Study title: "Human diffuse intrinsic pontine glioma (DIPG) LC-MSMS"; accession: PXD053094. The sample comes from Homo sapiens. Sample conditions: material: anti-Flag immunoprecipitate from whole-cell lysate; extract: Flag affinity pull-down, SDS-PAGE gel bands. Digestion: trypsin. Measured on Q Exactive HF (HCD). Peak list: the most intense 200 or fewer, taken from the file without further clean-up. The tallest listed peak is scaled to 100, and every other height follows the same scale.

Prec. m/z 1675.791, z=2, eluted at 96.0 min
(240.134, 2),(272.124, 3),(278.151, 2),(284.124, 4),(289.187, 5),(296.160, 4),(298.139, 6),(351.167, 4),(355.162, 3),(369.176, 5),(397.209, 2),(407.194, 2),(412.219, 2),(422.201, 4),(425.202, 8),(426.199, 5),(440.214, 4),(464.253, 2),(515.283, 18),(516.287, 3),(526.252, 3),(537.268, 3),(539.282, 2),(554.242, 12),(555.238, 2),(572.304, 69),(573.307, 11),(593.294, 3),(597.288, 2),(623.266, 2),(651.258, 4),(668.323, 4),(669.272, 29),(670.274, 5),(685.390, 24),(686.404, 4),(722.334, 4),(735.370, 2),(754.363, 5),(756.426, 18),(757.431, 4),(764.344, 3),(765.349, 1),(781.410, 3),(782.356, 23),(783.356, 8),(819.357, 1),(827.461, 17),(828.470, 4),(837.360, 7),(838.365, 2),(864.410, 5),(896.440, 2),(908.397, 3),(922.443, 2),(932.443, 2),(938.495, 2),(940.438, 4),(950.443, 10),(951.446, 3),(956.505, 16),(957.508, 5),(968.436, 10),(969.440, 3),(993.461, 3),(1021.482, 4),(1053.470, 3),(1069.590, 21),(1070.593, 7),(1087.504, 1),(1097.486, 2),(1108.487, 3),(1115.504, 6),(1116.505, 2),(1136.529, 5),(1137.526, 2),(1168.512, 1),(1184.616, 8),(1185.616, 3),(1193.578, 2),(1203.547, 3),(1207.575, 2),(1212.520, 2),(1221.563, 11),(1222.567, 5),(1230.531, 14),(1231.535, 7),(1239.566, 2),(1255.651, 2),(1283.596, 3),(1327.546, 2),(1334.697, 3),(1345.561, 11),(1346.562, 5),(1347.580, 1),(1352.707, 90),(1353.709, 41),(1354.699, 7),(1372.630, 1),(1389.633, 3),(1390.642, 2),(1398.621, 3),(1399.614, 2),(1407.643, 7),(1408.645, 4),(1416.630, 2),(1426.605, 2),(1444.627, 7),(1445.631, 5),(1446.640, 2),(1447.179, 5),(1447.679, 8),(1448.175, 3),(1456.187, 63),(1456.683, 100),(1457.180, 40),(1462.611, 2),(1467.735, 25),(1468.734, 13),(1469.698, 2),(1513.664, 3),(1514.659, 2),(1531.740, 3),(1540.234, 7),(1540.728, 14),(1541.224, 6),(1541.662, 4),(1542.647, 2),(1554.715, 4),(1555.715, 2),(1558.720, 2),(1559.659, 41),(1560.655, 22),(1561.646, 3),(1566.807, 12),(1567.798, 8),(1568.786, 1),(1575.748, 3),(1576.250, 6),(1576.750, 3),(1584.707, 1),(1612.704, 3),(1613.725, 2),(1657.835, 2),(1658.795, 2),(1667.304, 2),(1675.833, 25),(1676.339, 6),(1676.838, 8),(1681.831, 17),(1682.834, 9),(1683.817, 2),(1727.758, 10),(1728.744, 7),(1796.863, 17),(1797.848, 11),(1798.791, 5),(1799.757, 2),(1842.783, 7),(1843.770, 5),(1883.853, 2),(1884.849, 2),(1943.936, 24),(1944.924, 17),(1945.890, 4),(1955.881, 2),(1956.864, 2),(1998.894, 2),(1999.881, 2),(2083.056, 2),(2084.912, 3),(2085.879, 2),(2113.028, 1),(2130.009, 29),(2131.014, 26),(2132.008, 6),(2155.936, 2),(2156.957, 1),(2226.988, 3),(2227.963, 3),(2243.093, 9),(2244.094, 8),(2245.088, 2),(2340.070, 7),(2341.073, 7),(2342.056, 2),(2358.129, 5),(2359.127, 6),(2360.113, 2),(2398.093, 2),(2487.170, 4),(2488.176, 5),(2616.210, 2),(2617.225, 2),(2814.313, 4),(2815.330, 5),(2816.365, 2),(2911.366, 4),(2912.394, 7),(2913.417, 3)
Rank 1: EAAPAPPTEEDIWFDDVDPADIEAAIGPEAAK
Probability: 0.99
Chemical formula: C149H220N34O54
Theoretical neutral mass: 3349.5514 Da
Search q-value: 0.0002
Source protein: RNA exonuclease 4 (REXO4, Q9GZR2)
Residues: 183-214
Protein's organism: Homo sapiens
Peak labels: 240.134 internal-AAP, 272.124 b3, 278.151 internal-PPT-H2O, 284.124 internal-DPA, 289.187 y3, 296.160 internal-PPT, 298.139 internal-PEA, 351.167 b4-H2O, 355.162 internal-GPEA, 369.176 b4, 397.209 internal-PADI, 412.219 a5, 422.201 b5-H2O, 425.202 internal-PPTE, 440.214 b5, 464.253 internal-PAPPT, 515.283 y5, 516.287 y5 iso1, 526.252 internal-PADIE, 537.268 b6, 572.304 y6, 573.307 y6 iso1, 593.294 internal-PAPPTE, 597.288 internal-PADIEA, 669.272 internal-PPTEED, 670.274 internal-PPTEED iso1, 685.390 y7, 735.370 b8, 756.426 y8, 757.431 y8 iso1, 827.461 y9, 828.470 y9 iso1, 864.410 b9, 938.495 y10-H2O, 956.505 y10, 957.508 y10 iso1, 993.461 b10, 1069.590 y11, 1070.593 y11 iso1, 1108.487 b11, 1184.616 y12, 1185.616 y12 iso1, 1193.578 a12, 1203.547 b12-H2O, 1221.563 b12, 1222.567 b12 iso1, 1255.651 y13, 1334.697 y14-H2O, 1352.707 y14, 1353.709 y14 iso1, 1389.633 b13-H2O, 1390.642 b13-H2O iso1, 1407.643 b13, 1408.645 b13 iso1, 1447.179 y27-H2O^2, 1447.679 y27-H2O^2 iso1, 1448.175 y27-H2O^2 iso2, 1456.187 y27^2, 1456.683 y27^2 iso1, 1457.180 y27^2 iso2, 1467.735 y15, 1468.734 y15 iso1, 1540.234 y29^2, 1540.728 y29^2 iso1, 1541.224 y29^2 iso2, 1554.715 b14, 1555.715 b14 iso1, 1566.807 y16, 1567.798 y16 iso1, 1575.748 y30^2, 1576.250 y30^2 iso1, 1576.750 y30^2 iso2, 1681.831 y17, 1682.834 y17 iso1, 1796.863 y18, 1883.853 b17, 1884.849 b17 iso1, 1943.936 y19, 1944.924 y19 iso1, 2130.009 y20, 2131.014 y20 iso1, 2132.008 y20 iso2, 2243.093 y21, 2244.094 y21 iso1, 2245.088 y21 iso2, 2358.129 y22, 2359.127 y22 iso1, 2360.113 y22 iso2, 2487.170 y23, 2488.176 y23 iso1, 2616.210 y24, 2617.225 y24 iso1, 2814.313 y26, 2815.330 y26 iso1, 2911.366 y27, 2912.394 y27 iso1, 2913.417 y27 iso2